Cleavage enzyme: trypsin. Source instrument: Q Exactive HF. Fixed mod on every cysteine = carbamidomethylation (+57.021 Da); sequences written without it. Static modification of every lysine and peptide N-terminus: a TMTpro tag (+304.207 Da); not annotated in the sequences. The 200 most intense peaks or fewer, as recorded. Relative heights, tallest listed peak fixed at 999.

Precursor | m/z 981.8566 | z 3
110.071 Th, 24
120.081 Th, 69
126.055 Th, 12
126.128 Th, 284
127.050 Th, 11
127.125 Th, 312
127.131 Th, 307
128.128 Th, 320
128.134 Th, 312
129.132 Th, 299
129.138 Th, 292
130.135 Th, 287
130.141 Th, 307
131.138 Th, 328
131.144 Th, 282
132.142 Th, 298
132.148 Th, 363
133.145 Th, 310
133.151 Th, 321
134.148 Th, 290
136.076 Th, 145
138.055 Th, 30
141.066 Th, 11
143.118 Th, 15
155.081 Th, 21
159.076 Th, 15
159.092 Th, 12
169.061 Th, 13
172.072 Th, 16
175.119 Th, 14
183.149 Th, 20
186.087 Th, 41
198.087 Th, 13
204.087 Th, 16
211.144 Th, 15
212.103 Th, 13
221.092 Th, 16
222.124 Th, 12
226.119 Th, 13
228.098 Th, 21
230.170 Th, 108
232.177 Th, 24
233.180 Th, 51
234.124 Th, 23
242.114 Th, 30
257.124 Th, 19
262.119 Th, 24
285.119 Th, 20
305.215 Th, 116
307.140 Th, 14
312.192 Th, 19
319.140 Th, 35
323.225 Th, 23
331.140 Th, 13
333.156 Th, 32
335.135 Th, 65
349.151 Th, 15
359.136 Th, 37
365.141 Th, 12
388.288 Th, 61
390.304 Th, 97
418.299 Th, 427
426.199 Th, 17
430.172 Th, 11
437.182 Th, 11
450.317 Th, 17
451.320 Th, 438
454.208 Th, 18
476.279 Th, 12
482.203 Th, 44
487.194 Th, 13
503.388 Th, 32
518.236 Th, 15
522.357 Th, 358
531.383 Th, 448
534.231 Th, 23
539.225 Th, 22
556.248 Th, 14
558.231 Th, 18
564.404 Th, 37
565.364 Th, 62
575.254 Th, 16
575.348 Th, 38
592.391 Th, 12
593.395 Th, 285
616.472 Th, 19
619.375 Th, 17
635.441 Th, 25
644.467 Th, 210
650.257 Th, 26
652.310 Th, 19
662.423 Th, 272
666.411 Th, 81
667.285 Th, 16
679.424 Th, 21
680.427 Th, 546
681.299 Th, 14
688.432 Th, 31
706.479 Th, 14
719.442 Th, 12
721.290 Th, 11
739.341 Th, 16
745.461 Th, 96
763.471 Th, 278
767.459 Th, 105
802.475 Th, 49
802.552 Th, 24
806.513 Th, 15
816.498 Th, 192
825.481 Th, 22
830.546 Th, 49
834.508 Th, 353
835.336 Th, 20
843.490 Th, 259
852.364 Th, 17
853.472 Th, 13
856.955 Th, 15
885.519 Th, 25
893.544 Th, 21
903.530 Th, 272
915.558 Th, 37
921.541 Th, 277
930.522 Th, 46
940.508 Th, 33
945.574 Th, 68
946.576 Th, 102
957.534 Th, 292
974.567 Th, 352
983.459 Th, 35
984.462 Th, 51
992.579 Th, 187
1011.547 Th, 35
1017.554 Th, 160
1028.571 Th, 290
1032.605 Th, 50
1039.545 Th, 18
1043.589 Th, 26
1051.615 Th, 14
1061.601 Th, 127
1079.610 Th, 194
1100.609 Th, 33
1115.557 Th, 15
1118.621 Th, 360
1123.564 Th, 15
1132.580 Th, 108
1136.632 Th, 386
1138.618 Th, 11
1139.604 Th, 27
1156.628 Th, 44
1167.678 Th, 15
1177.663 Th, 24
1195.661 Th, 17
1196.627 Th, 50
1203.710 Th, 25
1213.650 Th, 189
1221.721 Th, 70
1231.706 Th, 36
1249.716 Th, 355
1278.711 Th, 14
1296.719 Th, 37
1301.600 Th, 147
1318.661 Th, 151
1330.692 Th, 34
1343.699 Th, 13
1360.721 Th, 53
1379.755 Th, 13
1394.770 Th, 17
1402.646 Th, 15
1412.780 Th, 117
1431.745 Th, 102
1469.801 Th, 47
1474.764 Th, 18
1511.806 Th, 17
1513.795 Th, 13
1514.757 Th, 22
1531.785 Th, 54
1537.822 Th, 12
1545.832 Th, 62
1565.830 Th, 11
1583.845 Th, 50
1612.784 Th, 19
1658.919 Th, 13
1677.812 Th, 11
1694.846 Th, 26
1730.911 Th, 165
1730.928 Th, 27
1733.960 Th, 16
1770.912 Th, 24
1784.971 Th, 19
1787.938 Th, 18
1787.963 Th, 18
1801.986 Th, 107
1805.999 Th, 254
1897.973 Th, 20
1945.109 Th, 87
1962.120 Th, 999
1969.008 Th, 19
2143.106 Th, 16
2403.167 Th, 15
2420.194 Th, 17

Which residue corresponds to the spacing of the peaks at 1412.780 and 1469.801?
The residue mass of glycine (G) is 57.021, which matches the gap of 57.021.

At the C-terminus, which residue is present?
Lysine, symbol K.

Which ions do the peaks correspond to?
m/z 451.320: y1 +K
m/z 522.357: y2 +A
m/z 593.395: y3 +A
m/z 680.427: y4 +S
m/z 843.490: y5 +Y
m/z 957.534: y6 +N
m/z 1028.571: y7 +A
m/z 1156.628: y8 +Q
m/z 1213.650: y9 +G
m/z 1360.721: y10 +F
m/z 1474.764: y11 +N
m/z 1531.785: y12 +G
m/z 1694.846: y13 +Y
m/z 418.299: b1 +I
m/z 531.383: b2 +I
m/z 662.423: b3 +M
m/z 763.471: b4 +T
m/z 834.508: b5 +A
m/z 921.541: b6 +S
m/z 992.579: b7 +A
m/z 1079.610: b8 +S
m/z 1136.632: b9 +G
m/z 1249.716: b10 +I
m/z 1412.780: b11 +Y
m/z 1469.801: b12 +G
m/z 1583.845: b13 +N
m/z 1730.911: b14 +F
m/z 1787.938: b15 +G
m/z 825.481: y5-H2O
m/z 940.508: y6-NH3
m/z 1011.547: y7-NH3
m/z 1138.618: y8-H2O
m/z 1139.604: y8-NH3
m/z 1196.627: y9-NH3
m/z 1343.699: y10-NH3
m/z 1514.757: y12-NH3
m/z 1677.812: y13-NH3
m/z 745.461: b4-H2O
m/z 816.498: b5-H2O
m/z 903.530: b6-H2O
m/z 974.567: b7-H2O
m/z 1061.601: b8-H2O
m/z 1118.621: b9-H2O
m/z 1231.706: b10-H2O
m/z 1394.770: b11-H2O
m/z 1565.830: b13-H2O
m/z 1770.912: b15-NH3
m/z 1897.973: b16-H2O
m/z 1969.008: b17-H2O
m/z 390.304: a1
m/z 503.388: a2
m/z 806.513: a5
m/z 893.544: a6
m/z 1051.615: a8
m/z 1221.721: a10
m/z 141.066: internal AS-H2O
m/z 159.076: internal AS
m/z 172.072: internal GN
m/z 186.087: internal GQ
m/z 221.092: internal YG
m/z 234.124: internal NF-CO
m/z 257.124: internal GQA
m/z 262.119: internal NF
m/z 319.140: internal GNF
m/z 333.156: internal FGQ
m/z 335.135: internal YGN
m/z 349.151: internal ANY
m/z 482.203: internal YGNF
m/z 120.081: imm(F)
m/z 136.076: imm(Y)
m/z 305.215: tag ion
m/z 126.128: reporter
m/z 127.125: reporter
m/z 127.131: reporter
m/z 128.128: reporter
m/z 128.134: reporter
m/z 129.132: reporter
m/z 129.138: reporter
m/z 130.135: reporter
m/z 130.141: reporter
m/z 131.138: reporter
m/z 131.144: reporter
m/z 132.142: reporter
m/z 132.148: reporter
m/z 133.145: reporter
m/z 133.151: reporter
m/z 134.148: reporter

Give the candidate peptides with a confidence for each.
IIMTASASGIYGNFGQANYSAAK [0.99]

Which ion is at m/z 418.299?
m/z 418.299 represents b1, namely the first residue (I), charge 1+.

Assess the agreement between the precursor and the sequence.
The deviation from the calculated m/z of 981.8559 is +0.8 ppm.

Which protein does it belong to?
Peroxisomal multifunctional enzyme type 2 (Hsd17b4, P97852), residues 146 to 168.

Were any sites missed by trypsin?
The peptide contains none.